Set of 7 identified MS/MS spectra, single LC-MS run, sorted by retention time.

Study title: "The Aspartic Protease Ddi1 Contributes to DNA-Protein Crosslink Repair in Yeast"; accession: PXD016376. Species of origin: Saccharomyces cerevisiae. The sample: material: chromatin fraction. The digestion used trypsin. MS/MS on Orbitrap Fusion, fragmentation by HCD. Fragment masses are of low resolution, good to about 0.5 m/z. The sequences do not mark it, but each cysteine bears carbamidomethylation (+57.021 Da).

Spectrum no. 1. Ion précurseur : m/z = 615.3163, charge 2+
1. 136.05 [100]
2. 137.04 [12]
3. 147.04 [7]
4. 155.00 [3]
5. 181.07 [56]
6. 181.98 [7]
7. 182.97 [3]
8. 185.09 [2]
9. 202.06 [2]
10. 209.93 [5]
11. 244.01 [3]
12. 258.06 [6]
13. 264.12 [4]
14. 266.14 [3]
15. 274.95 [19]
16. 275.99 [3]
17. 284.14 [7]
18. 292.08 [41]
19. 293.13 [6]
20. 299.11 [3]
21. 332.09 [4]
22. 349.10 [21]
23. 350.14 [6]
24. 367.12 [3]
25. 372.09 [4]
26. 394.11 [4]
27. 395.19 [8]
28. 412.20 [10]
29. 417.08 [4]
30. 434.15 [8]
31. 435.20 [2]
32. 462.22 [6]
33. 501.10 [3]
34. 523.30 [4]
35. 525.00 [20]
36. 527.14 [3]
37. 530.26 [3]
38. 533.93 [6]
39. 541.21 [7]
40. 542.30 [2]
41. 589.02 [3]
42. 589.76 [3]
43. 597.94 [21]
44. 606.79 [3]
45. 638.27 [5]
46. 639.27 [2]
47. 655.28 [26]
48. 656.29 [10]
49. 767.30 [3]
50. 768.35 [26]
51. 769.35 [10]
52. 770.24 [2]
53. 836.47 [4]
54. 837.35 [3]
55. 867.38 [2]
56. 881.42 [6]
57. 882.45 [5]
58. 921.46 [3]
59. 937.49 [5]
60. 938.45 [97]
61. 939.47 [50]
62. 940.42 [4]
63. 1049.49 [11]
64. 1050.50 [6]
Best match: YQGLINEQEK[Label:13C(6)15N(2)] - 99%
Mods: a heavy SILAC label on K10; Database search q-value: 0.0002; Protein's organism: Saccharomyces cerevisiae; Precursor neutral mass: 1228.618 Da; Order not fixed by the main ion series: Y1-Q2
Fragment matches:
1. 136.05 [100] = ?
2. 137.04 [12] = ?
3. 147.04 [7] = ?
4. 155.00 [3] = y1
5. 181.07 [56] = ?
6. 181.98 [7] = ?
7. 182.97 [3] = ?
8. 185.09 [2] = ?
9. 202.06 [2] = ?
10. 209.93 [5] = ?
11. 244.01 [3] = ?
12. 258.06 [6] = ?
13. 264.12 [4] = a2
14. 266.14 [3] = y2-18
15. 274.95 [19] = b2-17
16. 275.99 [3] = ?
17. 284.14 [7] = y2
18. 292.08 [41] = b2
19. 293.13 [6] = ?
20. 299.11 [3] = ?
21. 332.09 [4] = b3-17
22. 349.10 [21] = b3
23. 350.14 [6] = b3 M+1
24. 367.12 [3] = ?
25. 372.09 [4] = ?
26. 394.11 [4] = y3-18
27. 395.19 [8] = y3-17
28. 412.20 [10] = y3
29. 417.08 [4] = ?
30. 434.15 [8] = a4
31. 435.20 [2] = ?
32. 462.22 [6] = b4
33. 501.10 [3] = ?
34. 523.30 [4] = y4-18
35. 525.00 [20] = y9-18^2
36. 527.14 [3] = ?
37. 530.26 [3] = ?
38. 533.93 [6] = ?
39. 541.21 [7] = y4
40. 542.30 [2] = y4 M+1
41. 589.02 [3] = ?
42. 589.76 [3] = ?
43. 597.94 [21] = ?
44. 606.79 [3] = ?
45. 638.27 [5] = y5-17
46. 639.27 [2] = y5-17 M+1
47. 655.28 [26] = y5
48. 656.29 [10] = y5 M+1
49. 767.30 [3] = ?
50. 768.35 [26] = y6
51. 769.35 [10] = y6 M+1
52. 770.24 [2] = ?
53. 836.47 [4] = ?
54. 837.35 [3] = ?
55. 867.38 [2] = ?
56. 881.42 [6] = y7
57. 882.45 [5] = y7 M+1
58. 921.46 [3] = y8-17
59. 937.49 [5] = ?
60. 938.45 [97] = y8
61. 939.47 [50] = y8 M+1
62. 940.42 [4] = ?
63. 1049.49 [11] = y9-17
64. 1050.50 [6] = y9-17 M+1

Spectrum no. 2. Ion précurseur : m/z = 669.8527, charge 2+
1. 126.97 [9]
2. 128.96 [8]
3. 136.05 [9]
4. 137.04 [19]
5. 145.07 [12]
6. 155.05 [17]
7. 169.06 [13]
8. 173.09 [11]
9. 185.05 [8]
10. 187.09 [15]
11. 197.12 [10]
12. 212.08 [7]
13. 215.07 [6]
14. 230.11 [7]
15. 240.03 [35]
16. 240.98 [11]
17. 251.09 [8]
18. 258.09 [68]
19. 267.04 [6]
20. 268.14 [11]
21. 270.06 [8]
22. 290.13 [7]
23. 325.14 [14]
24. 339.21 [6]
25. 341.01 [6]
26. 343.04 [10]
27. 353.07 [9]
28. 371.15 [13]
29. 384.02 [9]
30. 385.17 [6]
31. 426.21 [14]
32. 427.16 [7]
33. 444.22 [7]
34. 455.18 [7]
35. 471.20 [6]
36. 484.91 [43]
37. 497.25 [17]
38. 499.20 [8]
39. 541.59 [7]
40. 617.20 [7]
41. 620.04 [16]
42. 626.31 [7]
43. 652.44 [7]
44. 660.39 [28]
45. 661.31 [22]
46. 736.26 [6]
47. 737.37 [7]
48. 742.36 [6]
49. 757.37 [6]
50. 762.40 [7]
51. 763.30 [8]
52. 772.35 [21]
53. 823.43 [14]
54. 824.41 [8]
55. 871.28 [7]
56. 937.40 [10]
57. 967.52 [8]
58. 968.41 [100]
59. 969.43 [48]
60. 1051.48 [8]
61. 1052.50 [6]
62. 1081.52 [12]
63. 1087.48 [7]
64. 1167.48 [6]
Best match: EQIPVSNIDSTK[Label:13C(6)15N(2)] - 99%
Mods: a heavy SILAC label on K12; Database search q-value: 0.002; Protein's organism: Saccharomyces cerevisiae; Precursor neutral mass: 1337.691 Da; Order not fixed by the main ion series: E1-Q2, S6-T11
Fragment matches:
1. 126.97 [9] = ?
2. 128.96 [8] = ?
3. 136.05 [9] = ?
4. 137.04 [19] = y1-18
5. 145.07 [12] = ?
6. 155.05 [17] = y1
7. 169.06 [13] = ?
8. 173.09 [11] = ?
9. 185.05 [8] = ?
10. 187.09 [15] = ?
11. 197.12 [10] = ?
12. 212.08 [7] = ?
13. 215.07 [6] = ?
14. 230.11 [7] = a2
15. 240.03 [35] = b2-18
16. 240.98 [11] = ?
17. 251.09 [8] = ?
18. 258.09 [68] = b2
19. 267.04 [6] = ?
20. 268.14 [11] = ?
21. 270.06 [8] = ?
22. 290.13 [7] = ?
23. 325.14 [14] = y3-18
24. 339.21 [6] = ?
25. 341.01 [6] = ?
26. 343.04 [10] = ?
27. 353.07 [9] = b3-18
28. 371.15 [13] = b3
29. 384.02 [9] = ?
30. 385.17 [6] = ?
31. 426.21 [14] = ?
32. 427.16 [7] = ?
33. 444.22 [7] = ?
34. 455.18 [7] = ?
35. 471.20 [6] = ?
36. 484.91 [43] = y9^2
37. 497.25 [17] = ?
38. 499.20 [8] = ?
39. 541.59 [7] = ?
40. 617.20 [7] = ?
41. 620.04 [16] = ?
42. 626.31 [7] = a6
43. 652.44 [7] = ?
44. 660.39 [28] = ?
45. 661.31 [22] = ?
46. 736.26 [6] = ?
47. 737.37 [7] = ?
48. 742.36 [6] = ?
49. 757.37 [6] = ?
50. 762.40 [7] = ?
51. 763.30 [8] = ?
52. 772.35 [21] = y7
53. 823.43 [14] = ?
54. 824.41 [8] = ?
55. 871.28 [7] = y8
56. 937.40 [10] = ?
57. 967.52 [8] = ?
58. 968.41 [100] = y9
59. 969.43 [48] = y9 M+1
60. 1051.48 [8] = ?
61. 1052.50 [6] = ?
62. 1081.52 [12] = y10
63. 1087.48 [7] = ?
64. 1167.48 [6] = b11-17

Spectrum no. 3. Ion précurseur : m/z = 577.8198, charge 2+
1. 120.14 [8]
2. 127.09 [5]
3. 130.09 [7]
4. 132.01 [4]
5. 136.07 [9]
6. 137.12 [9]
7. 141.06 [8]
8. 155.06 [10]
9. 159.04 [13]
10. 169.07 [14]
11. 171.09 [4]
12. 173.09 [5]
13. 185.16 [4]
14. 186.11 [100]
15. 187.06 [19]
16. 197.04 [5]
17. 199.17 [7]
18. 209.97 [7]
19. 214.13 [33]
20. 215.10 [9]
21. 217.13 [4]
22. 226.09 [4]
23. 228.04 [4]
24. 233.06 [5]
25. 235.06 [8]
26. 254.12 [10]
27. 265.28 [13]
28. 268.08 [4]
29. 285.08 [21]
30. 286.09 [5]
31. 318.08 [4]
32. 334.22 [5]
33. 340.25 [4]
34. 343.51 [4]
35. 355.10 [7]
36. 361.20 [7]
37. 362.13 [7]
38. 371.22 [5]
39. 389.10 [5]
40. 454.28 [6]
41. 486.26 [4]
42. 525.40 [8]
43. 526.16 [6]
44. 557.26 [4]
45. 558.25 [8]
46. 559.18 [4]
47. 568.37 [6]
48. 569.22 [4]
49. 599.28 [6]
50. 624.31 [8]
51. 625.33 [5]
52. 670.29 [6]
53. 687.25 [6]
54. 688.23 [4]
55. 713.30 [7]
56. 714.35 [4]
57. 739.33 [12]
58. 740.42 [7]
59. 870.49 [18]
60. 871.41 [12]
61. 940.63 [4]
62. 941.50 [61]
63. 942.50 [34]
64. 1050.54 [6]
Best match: NVAMDVASIVK[Label:13C(6)15N(2)] - 99%
Mods: a heavy SILAC label on K11; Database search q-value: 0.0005; Protein's organism: Saccharomyces cerevisiae; Precursor neutral mass: 1153.625 Da; Order not fixed by the main ion series: N1-V2, S8-I9
Fragment matches:
1. 120.14 [8] = ?
2. 127.09 [5] = ?
3. 130.09 [7] = ?
4. 132.01 [4] = ?
5. 136.07 [9] = ?
6. 137.12 [9] = y1-18
7. 141.06 [8] = ?
8. 155.06 [10] = y1
9. 159.04 [13] = ?
10. 169.07 [14] = ?
11. 171.09 [4] = ?
12. 173.09 [5] = ?
13. 185.16 [4] = ?
14. 186.11 [100] = a2
15. 187.06 [19] = ?
16. 197.04 [5] = b2-17
17. 199.17 [7] = ?
18. 209.97 [7] = ?
19. 214.13 [33] = b2
20. 215.10 [9] = ?
21. 217.13 [4] = ?
22. 226.09 [4] = ?
23. 228.04 [4] = ?
24. 233.06 [5] = ?
25. 235.06 [8] = ?
26. 254.12 [10] = y2
27. 265.28 [13] = ?
28. 268.08 [4] = b3-17
29. 285.08 [21] = b3
30. 286.09 [5] = ?
31. 318.08 [4] = ?
32. 334.22 [5] = ?
33. 340.25 [4] = ?
34. 343.51 [4] = ?
35. 355.10 [7] = ?
36. 361.20 [7] = ?
37. 362.13 [7] = ?
38. 371.22 [5] = ?
39. 389.10 [5] = ?
40. 454.28 [6] = y4
41. 486.26 [4] = ?
42. 525.40 [8] = y5
43. 526.16 [6] = ?
44. 557.26 [4] = ?
45. 558.25 [8] = ?
46. 559.18 [4] = ?
47. 568.37 [6] = ?
48. 569.22 [4] = ?
49. 599.28 [6] = ?
50. 624.31 [8] = y6
51. 625.33 [5] = ?
52. 670.29 [6] = ?
53. 687.25 [6] = ?
54. 688.23 [4] = ?
55. 713.30 [7] = ?
56. 714.35 [4] = ?
57. 739.33 [12] = y7
58. 740.42 [7] = y7 M+1
59. 870.49 [18] = y8
60. 871.41 [12] = y8 M+1
61. 940.63 [4] = ?
62. 941.50 [61] = y9
63. 942.50 [34] = y9 M+1
64. 1050.54 [6] = ?

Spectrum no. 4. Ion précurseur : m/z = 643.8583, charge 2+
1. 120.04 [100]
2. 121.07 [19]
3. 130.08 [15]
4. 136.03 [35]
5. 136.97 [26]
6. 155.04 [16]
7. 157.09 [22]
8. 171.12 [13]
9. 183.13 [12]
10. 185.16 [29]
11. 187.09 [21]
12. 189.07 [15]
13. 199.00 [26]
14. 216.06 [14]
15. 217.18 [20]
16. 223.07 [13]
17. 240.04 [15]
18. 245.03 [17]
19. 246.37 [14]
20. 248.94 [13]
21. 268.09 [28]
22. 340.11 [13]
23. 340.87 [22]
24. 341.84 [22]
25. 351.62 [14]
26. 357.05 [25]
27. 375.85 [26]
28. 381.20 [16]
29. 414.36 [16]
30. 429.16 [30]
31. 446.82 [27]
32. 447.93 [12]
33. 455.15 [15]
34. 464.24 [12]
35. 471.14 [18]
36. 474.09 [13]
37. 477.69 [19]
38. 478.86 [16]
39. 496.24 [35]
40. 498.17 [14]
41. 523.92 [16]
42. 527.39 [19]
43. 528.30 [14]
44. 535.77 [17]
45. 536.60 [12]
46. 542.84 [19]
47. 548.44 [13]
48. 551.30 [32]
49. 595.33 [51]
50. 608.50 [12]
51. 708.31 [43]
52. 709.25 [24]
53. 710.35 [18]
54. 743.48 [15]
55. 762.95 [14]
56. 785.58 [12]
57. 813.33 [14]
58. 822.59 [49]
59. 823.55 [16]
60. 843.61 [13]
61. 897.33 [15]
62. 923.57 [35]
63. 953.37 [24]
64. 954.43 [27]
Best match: ESFTNLVDILK[Label:13C(6)15N(2)] - 99%
Mods: a heavy SILAC label on K11; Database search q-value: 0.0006; Protein's organism: Saccharomyces cerevisiae; Precursor neutral mass: 1285.702 Da; Order not fixed by the main ion series: E1-S2
Fragment matches:
1. 120.04 [100] = imm F
2. 121.07 [19] = ?
3. 130.08 [15] = ?
4. 136.03 [35] = ?
5. 136.97 [26] = ?
6. 155.04 [16] = y1
7. 157.09 [22] = ?
8. 171.12 [13] = ?
9. 183.13 [12] = ?
10. 185.16 [29] = ?
11. 187.09 [21] = ?
12. 189.07 [15] = a2
13. 199.00 [26] = b2-18
14. 216.06 [14] = ?
15. 217.18 [20] = b2
16. 223.07 [13] = ?
17. 240.04 [15] = ?
18. 245.03 [17] = ?
19. 246.37 [14] = ?
20. 248.94 [13] = ?
21. 268.09 [28] = y2
22. 340.11 [13] = ?
23. 340.87 [22] = ?
24. 341.84 [22] = ?
25. 351.62 [14] = ?
26. 357.05 [25] = ?
27. 375.85 [26] = ?
28. 381.20 [16] = y3
29. 414.36 [16] = ?
30. 429.16 [30] = ?
31. 446.82 [27] = ?
32. 447.93 [12] = ?
33. 455.15 [15] = ?
34. 464.24 [12] = ?
35. 471.14 [18] = ?
36. 474.09 [13] = ?
37. 477.69 [19] = ?
38. 478.86 [16] = ?
39. 496.24 [35] = y4
40. 498.17 [14] = ?
41. 523.92 [16] = ?
42. 527.39 [19] = ?
43. 528.30 [14] = ?
44. 535.77 [17] = y9^2
45. 536.60 [12] = ?
46. 542.84 [19] = ?
47. 548.44 [13] = ?
48. 551.30 [32] = ?
49. 595.33 [51] = y5
50. 608.50 [12] = ?
51. 708.31 [43] = y6
52. 709.25 [24] = y6 M+1
53. 710.35 [18] = ?
54. 743.48 [15] = ?
55. 762.95 [14] = ?
56. 785.58 [12] = ?
57. 813.33 [14] = ?
58. 822.59 [49] = y7
59. 823.55 [16] = y7 M+1
60. 843.61 [13] = ?
61. 897.33 [15] = ?
62. 923.57 [35] = y8
63. 953.37 [24] = ?
64. 954.43 [27] = ?

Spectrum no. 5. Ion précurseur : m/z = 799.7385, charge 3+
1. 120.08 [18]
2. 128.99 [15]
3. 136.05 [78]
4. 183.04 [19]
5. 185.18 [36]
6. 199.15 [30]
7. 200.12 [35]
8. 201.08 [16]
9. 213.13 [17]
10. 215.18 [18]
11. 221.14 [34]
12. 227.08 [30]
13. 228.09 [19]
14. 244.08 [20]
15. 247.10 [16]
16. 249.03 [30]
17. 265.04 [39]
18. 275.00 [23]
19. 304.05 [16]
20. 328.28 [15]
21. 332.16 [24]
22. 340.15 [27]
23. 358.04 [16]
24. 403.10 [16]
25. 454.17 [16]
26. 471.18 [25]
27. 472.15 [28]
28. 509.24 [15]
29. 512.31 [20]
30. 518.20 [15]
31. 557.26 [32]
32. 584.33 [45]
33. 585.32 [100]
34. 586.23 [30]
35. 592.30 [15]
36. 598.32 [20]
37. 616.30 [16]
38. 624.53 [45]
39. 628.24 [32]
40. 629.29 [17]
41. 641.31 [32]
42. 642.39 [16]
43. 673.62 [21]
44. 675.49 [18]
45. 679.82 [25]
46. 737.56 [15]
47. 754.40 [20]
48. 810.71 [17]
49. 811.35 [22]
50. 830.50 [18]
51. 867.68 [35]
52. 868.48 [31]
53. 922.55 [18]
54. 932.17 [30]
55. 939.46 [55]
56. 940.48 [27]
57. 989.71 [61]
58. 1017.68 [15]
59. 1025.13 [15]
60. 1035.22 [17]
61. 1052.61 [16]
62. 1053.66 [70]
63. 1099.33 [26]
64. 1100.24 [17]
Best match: IIMAHNEDEEYLANLETILR[Label:13C(6)15N(4)] - 99%
Mods: a heavy SILAC label on R20; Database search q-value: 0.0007; Protein's organism: Saccharomyces cerevisiae; Precursor neutral mass: 2396.194 Da; Order not fixed by the main ion series: A4-D8, E9-Y11, T17-L19
Fragment matches:
1. 120.08 [18] = ?
2. 128.99 [15] = ?
3. 136.05 [78] = imm Y
4. 183.04 [19] = ?
5. 185.18 [36] = y1
6. 199.15 [30] = a2
7. 200.12 [35] = ?
8. 201.08 [16] = ?
9. 213.13 [17] = ?
10. 215.18 [18] = ?
11. 221.14 [34] = ?
12. 227.08 [30] = b2
13. 228.09 [19] = ?
14. 244.08 [20] = ?
15. 247.10 [16] = ?
16. 249.03 [30] = ?
17. 265.04 [39] = ?
18. 275.00 [23] = ?
19. 304.05 [16] = ?
20. 328.28 [15] = ?
21. 332.16 [24] = ?
22. 340.15 [27] = b3-18
23. 358.04 [16] = b3
24. 403.10 [16] = ?
25. 454.17 [16] = ?
26. 471.18 [25] = ?
27. 472.15 [28] = ?
28. 509.24 [15] = ?
29. 512.31 [20] = y4
30. 518.20 [15] = ?
31. 557.26 [32] = ?
32. 584.33 [45] = ?
33. 585.32 [100] = ?
34. 586.23 [30] = ?
35. 592.30 [15] = ?
36. 598.32 [20] = ?
37. 616.30 [16] = ?
38. 624.53 [45] = ?
39. 628.24 [32] = ?
40. 629.29 [17] = ?
41. 641.31 [32] = y5
42. 642.39 [16] = y5 M+1
43. 673.62 [21] = ?
44. 675.49 [18] = ?
45. 679.82 [25] = ?
46. 737.56 [15] = y12^2
47. 754.40 [20] = y6
48. 810.71 [17] = ?
49. 811.35 [22] = ?
50. 830.50 [18] = ?
51. 867.68 [35] = ?
52. 868.48 [31] = y7
53. 922.55 [18] = ?
54. 932.17 [30] = ?
55. 939.46 [55] = y8
56. 940.48 [27] = y8 M+1
57. 989.71 [61] = ?
58. 1017.68 [15] = ?
59. 1025.13 [15] = ?
60. 1035.22 [17] = ?
61. 1052.61 [16] = y9
62. 1053.66 [70] = ?
63. 1099.33 [26] = ?
64. 1100.24 [17] = ?

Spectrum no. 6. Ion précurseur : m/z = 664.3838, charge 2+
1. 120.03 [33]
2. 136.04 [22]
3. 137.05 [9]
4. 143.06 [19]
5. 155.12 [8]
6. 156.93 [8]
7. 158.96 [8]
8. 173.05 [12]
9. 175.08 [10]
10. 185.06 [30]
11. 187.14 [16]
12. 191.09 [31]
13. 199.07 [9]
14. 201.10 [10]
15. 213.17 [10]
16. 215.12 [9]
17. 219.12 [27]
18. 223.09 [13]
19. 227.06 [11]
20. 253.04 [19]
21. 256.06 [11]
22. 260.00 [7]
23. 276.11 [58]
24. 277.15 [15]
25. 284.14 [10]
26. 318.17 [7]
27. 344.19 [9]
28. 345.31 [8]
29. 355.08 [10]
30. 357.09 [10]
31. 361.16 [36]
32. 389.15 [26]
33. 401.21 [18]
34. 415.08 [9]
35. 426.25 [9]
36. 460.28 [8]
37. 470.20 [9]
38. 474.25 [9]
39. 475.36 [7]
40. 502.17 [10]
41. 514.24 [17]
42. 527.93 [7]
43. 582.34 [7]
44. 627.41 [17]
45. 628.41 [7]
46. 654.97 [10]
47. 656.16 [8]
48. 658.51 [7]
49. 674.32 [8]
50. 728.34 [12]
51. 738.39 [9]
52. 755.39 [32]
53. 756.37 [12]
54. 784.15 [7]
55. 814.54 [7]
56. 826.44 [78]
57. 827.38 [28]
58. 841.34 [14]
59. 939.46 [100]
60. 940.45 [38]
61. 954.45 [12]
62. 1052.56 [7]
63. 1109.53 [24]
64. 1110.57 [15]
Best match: AFGILAQLITDR[Label:13C(6)15N(4)] - 99%
Mods: a heavy SILAC label on R12; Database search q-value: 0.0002; Protein's organism: Saccharomyces cerevisiae; Precursor neutral mass: 1326.753 Da; Order not fixed by the main ion series: A1-F2, T10-D11
Fragment matches:
1. 120.03 [33] = imm F
2. 136.04 [22] = ?
3. 137.05 [9] = ?
4. 143.06 [19] = ?
5. 155.12 [8] = ?
6. 156.93 [8] = ?
7. 158.96 [8] = ?
8. 173.05 [12] = ?
9. 175.08 [10] = ?
10. 185.06 [30] = y1
11. 187.14 [16] = ?
12. 191.09 [31] = a2
13. 199.07 [9] = ?
14. 201.10 [10] = b2-18
15. 213.17 [10] = ?
16. 215.12 [9] = ?
17. 219.12 [27] = b2
18. 223.09 [13] = ?
19. 227.06 [11] = ?
20. 253.04 [19] = ?
21. 256.06 [11] = ?
22. 260.00 [7] = ?
23. 276.11 [58] = b3
24. 277.15 [15] = ?
25. 284.14 [10] = ?
26. 318.17 [7] = ?
27. 344.19 [9] = ?
28. 345.31 [8] = ?
29. 355.08 [10] = ?
30. 357.09 [10] = ?
31. 361.16 [36] = a4
32. 389.15 [26] = b4
33. 401.21 [18] = y3
34. 415.08 [9] = ?
35. 426.25 [9] = ?
36. 460.28 [8] = ?
37. 470.20 [9] = y8^2
38. 474.25 [9] = a5
39. 475.36 [7] = ?
40. 502.17 [10] = b5
41. 514.24 [17] = y4
42. 527.93 [7] = ?
43. 582.34 [7] = ?
44. 627.41 [17] = y5
45. 628.41 [7] = y5 M+1
46. 654.97 [10] = ?
47. 656.16 [8] = ?
48. 658.51 [7] = ?
49. 674.32 [8] = ?
50. 728.34 [12] = ?
51. 738.39 [9] = y6-17
52. 755.39 [32] = y6
53. 756.37 [12] = y6 M+1
54. 784.15 [7] = ?
55. 814.54 [7] = b8
56. 826.44 [78] = y7
57. 827.38 [28] = y7 M+1
58. 841.34 [14] = ?
59. 939.46 [100] = y8
60. 940.45 [38] = y8 M+1
61. 954.45 [12] = ?
62. 1052.56 [7] = y9
63. 1109.53 [24] = y10
64. 1110.57 [15] = y10 M+1

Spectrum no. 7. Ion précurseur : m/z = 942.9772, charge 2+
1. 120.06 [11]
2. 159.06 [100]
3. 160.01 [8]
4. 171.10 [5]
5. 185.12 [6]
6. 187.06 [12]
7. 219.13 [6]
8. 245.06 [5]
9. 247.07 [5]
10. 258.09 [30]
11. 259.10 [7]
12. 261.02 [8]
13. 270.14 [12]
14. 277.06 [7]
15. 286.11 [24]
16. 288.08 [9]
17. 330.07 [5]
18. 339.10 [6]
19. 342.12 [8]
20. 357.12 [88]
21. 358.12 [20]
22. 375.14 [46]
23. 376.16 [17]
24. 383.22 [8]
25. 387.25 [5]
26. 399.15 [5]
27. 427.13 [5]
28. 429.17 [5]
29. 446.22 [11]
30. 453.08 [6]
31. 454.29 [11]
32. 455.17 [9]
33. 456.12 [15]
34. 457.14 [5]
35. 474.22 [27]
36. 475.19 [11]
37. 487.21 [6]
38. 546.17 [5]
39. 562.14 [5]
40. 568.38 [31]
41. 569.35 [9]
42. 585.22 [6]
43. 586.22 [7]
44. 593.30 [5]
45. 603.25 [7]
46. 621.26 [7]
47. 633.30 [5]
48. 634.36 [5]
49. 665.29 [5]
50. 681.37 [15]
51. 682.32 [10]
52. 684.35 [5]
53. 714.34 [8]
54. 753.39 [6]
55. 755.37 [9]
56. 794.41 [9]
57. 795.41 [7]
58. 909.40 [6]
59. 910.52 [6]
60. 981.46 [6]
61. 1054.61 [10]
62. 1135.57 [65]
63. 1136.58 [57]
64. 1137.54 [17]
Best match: STWVFEPEDILNALDK[Label:13C(6)15N(2)] - 99%
Mods: a heavy SILAC label on K16; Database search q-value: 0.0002; Protein's organism: Saccharomyces cerevisiae; Precursor neutral mass: 1883.940 Da; Order not fixed by the main ion series: S1-W3, P7-E8, D15-K16
Fragment matches:
1. 120.06 [11] = imm F
2. 159.06 [100] = imm W
3. 160.01 [8] = ?
4. 171.10 [5] = b2-18
5. 185.12 [6] = ?
6. 187.06 [12] = ?
7. 219.13 [6] = ?
8. 245.06 [5] = ?
9. 247.07 [5] = ?
10. 258.09 [30] = ?
11. 259.10 [7] = ?
12. 261.02 [8] = ?
13. 270.14 [12] = y2
14. 277.06 [7] = ?
15. 286.11 [24] = ?
16. 288.08 [9] = ?
17. 330.07 [5] = ?
18. 339.10 [6] = ?
19. 342.12 [8] = ?
20. 357.12 [88] = b3-18
21. 358.12 [20] = b3-18 M+1
22. 375.14 [46] = b3
23. 376.16 [17] = b3 M+1
24. 383.22 [8] = y3
25. 387.25 [5] = ?
26. 399.15 [5] = ?
27. 427.13 [5] = ?
28. 429.17 [5] = ?
29. 446.22 [11] = a4
30. 453.08 [6] = ?
31. 454.29 [11] = y4
32. 455.17 [9] = ?
33. 456.12 [15] = b4-18
34. 457.14 [5] = ?
35. 474.22 [27] = b4
36. 475.19 [11] = b4 M+1
37. 487.21 [6] = ?
38. 546.17 [5] = ?
39. 562.14 [5] = ?
40. 568.38 [31] = y5
41. 569.35 [9] = y5 M+1
42. 585.22 [6] = ?
43. 586.22 [7] = ?
44. 593.30 [5] = a5
45. 603.25 [7] = b5-18
46. 621.26 [7] = b5
47. 633.30 [5] = ?
48. 634.36 [5] = ?
49. 665.29 [5] = ?
50. 681.37 [15] = y6
51. 682.32 [10] = ?
52. 684.35 [5] = ?
53. 714.34 [8] = ?
54. 753.39 [6] = ?
55. 755.37 [9] = ?
56. 794.41 [9] = y7
57. 795.41 [7] = ?
58. 909.40 [6] = y8
59. 910.52 [6] = ?
60. 981.46 [6] = ?
61. 1054.61 [10] = ?
62. 1135.57 [65] = y10
63. 1136.58 [57] = y10 M+1
64. 1137.54 [17] = ?